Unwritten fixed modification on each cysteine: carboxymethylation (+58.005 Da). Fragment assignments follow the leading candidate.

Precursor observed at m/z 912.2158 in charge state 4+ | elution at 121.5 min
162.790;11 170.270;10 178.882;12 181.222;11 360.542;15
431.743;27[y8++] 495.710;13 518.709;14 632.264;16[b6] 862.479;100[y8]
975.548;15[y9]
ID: CVASNVYGM[Oxidation]AQSVVNLSVHGPPTVSVLPEGPVHVK
Conf.: about even
Other candidates: none

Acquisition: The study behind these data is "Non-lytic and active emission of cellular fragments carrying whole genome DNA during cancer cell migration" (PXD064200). Taxon: Mus musculus. The digest was prepared with trypsin. Which instrument? Orbitrap Fusion.